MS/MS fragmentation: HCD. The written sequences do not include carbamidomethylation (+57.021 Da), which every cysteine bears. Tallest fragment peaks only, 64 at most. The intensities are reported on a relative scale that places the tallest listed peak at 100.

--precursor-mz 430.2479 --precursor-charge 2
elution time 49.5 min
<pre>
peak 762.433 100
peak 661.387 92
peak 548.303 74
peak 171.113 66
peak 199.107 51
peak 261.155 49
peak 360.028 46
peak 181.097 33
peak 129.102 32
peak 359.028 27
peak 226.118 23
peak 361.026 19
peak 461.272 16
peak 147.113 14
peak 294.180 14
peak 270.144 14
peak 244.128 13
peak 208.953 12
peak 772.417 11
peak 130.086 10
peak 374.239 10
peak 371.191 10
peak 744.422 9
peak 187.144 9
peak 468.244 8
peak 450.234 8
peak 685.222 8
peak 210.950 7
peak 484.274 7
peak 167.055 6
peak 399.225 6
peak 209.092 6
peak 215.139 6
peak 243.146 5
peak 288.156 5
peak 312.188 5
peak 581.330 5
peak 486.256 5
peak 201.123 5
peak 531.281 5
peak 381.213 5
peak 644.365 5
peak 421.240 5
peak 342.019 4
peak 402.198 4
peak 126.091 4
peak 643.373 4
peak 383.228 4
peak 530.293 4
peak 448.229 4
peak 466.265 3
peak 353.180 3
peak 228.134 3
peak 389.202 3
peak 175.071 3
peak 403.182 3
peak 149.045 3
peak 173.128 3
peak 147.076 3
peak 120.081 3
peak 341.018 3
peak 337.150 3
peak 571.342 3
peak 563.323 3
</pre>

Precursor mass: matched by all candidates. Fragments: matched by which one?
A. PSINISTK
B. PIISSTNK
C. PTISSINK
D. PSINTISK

C
Match counts for b and y ions: 2 for A, 3 for B, 11 for C and 2 for D.

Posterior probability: 0.99
Peak assignments: y7 (762.433), y6 (661.387), y5 (548.303), a2 (171.113), b2 (199.107), y2 (261.155), b2-H2O (181.097), y1-H2O (129.102), y4 (461.272), y1 (147.113), b3-H2O (294.180), int ISS-H2O (270.144), y2-NH3 (244.128), y1-NH3 (130.086), y3 (374.239), y7-H2O (744.422), int TI-CO (187.144), b5-H2O (468.244), b4 (399.225), int TI (215.139), y2-H2O (243.146), int ISS (288.156), b3 (312.188), b6-H2O (581.330), b5 (486.256), int IS (201.123), y5-NH3 (531.281), b4-H2O (381.213), y6-NH3 (644.365), p-H2O++ (421.240), int SSIN (402.198), y6-H2O (643.373), y5-H2O (530.293), int IN (228.134), int TISS (389.202), int SS (175.071), int IS-CO (173.128), int SS-CO (147.076)